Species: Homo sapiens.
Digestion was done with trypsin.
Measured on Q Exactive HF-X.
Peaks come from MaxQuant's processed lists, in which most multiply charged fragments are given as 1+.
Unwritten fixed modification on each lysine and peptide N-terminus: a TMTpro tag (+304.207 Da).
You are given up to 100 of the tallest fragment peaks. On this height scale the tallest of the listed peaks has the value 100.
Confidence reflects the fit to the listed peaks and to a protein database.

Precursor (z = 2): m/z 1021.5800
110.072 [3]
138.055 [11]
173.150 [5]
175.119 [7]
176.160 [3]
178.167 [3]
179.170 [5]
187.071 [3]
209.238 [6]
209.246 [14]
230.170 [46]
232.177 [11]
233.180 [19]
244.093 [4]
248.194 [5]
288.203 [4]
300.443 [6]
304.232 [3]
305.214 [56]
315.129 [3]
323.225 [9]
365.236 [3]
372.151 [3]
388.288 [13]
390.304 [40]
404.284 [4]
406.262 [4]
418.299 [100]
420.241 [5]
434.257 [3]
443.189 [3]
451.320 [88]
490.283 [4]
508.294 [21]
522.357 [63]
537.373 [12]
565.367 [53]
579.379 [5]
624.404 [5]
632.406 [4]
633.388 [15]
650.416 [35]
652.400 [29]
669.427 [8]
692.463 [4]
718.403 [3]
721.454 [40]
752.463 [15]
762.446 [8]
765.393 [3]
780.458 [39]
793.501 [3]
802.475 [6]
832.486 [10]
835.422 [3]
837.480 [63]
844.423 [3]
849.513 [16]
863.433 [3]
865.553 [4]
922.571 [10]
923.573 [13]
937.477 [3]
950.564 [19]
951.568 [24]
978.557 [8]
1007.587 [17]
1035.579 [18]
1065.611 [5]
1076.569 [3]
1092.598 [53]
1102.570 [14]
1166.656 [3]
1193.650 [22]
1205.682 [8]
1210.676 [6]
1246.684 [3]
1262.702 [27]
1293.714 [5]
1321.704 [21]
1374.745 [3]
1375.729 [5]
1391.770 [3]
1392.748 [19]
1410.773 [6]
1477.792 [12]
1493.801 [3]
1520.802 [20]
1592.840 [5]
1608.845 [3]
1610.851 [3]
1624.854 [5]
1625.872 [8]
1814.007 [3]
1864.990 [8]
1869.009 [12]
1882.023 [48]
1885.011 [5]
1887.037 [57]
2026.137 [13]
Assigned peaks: y1+ (451.32), y2+ (522.36), y3+ (650.42), y4+ (721.45), y5+ (849.51), y6+ (978.56), y7+ (1035.58), y8+ (1092.60), y9+ (1205.68), y10+ (1262.70), y12+ (1477.79), y13+ (1624.85), b1+ (418.30), b2+ (565.37), b3+ (652.40), b4+ (780.46), b5+ (837.48), b6+ (950.56), b7+ (1007.59), b9+ (1193.65), b10+ (1321.70), b11+ (1392.75), b12+ (1520.80), y3-H2O+ (632.41), y3-NH3+ (633.39), y5-NH3+ (832.49), b4-H2O+ (762.45), b11-H2O+ (1374.75), b11-NH3+ (1375.73), a1+ (390.30), a2+ (537.37), a3+ (624.40), a4+ (752.46), a6+ (922.57), a10+ (1293.71), int. GE (187.07), int. GGE (244.09), int. GEQ (315.13), int. GGEQ (372.15), cleaved tag (305.21)
Best candidate: LFSQGIGGEQAQAK
Estimated probability: 99%
PTMs: only the fixed ones
Cleavages seen: 13 of 13
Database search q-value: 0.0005
Protein match: Conserved oligomeric Golgi complex subunit 4 (COG4, Q9H9E3)
Protein positions: 572-585
Precursor neutral mass: 2041.145 Da
Residues whose order the peaks leave open: none